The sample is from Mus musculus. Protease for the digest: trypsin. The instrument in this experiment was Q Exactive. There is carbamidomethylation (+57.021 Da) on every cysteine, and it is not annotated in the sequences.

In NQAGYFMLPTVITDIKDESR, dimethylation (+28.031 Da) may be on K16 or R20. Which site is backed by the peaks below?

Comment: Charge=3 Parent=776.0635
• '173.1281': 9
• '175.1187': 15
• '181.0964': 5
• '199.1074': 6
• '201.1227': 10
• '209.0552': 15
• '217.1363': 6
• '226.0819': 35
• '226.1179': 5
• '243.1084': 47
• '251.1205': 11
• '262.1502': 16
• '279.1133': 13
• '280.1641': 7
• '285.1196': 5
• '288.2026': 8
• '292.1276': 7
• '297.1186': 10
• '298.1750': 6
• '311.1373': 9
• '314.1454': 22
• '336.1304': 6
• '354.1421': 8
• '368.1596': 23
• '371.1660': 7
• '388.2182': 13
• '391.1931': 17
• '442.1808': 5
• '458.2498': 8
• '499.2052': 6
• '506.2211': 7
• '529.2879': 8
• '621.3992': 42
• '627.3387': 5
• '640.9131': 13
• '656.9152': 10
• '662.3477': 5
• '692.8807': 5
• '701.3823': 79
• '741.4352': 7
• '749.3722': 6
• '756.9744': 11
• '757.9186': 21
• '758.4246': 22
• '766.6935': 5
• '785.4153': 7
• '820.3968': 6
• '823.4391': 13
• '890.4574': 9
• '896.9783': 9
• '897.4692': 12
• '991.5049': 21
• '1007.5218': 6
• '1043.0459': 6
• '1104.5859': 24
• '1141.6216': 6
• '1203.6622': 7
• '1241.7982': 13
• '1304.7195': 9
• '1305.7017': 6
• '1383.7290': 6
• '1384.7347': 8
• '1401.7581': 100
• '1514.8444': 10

Localized to K16: NQAGYFMLPTVITDIK[+28.0313]DESR. Localization to K16 is in line with y1 at 175.1187, y2 at 262.1502 and y3 at 391.1931; localization to R20 is not.

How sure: fairly high
Assignments:
m/z 175.1187: y1
m/z 262.1502: y2
m/z 391.1931: y3
m/z 506.2211: y4
m/z 662.3477: y5
m/z 388.2182: y6^2
m/z 890.4574: y7
m/z 991.5049: y8
m/z 1104.5859: y9
m/z 1203.6622: y10
m/z 1401.7581: y12
m/z 701.3823: y12^2
m/z 1514.8444: y13
m/z 757.9186: y13^2
m/z 823.4391: y14^2
m/z 896.9783: y15^2
m/z 243.1084: b2
m/z 314.1454: b3
m/z 371.1660: b4
m/z 1384.7347: y12-NH3
m/z 226.0819: b2-NH3
m/z 297.1186: b3-NH3
m/z 354.1421: b4-NH3
m/z 173.1281: internal-TV-CO
m/z 181.0964: internal-PT-H2O
m/z 199.1074: internal-PT
m/z 201.1227: internal-TV
m/z 251.1205: internal-FM-CO
m/z 279.1133: internal-FM
m/z 280.1641: internal-PTV-H2O
m/z 292.1276: internal-AGY
m/z 298.1750: internal-PTV
m/z 311.1373: internal-YF
m/z 368.1596: internal-GYF
m/z 442.1808: internal-YFM
m/z 627.3387: internal-PTVITD
m/z 758.4246: y13^2 iso1